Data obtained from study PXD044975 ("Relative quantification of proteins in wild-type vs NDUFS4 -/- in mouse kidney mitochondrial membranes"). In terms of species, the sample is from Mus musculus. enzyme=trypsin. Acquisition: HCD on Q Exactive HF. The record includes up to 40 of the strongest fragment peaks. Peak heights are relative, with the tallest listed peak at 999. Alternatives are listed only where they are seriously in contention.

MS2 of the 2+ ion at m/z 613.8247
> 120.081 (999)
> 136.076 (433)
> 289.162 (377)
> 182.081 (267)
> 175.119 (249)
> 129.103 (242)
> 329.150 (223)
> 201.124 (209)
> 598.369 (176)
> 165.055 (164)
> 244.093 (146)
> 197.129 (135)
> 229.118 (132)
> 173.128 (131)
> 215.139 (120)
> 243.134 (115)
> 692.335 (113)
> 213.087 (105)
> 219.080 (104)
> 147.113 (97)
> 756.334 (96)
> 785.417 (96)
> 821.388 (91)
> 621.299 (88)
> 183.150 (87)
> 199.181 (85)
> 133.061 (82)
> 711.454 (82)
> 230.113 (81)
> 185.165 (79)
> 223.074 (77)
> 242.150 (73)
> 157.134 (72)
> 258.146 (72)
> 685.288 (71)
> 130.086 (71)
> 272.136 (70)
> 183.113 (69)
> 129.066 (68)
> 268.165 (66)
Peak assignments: 182.081 (y1), 329.150 (y2), 785.417 (b7), 120.081 (imm F), 136.076 (imm Y)
Best match: SKINVNEIFY (65%)
Precursor neutral mass: 1225.635 Da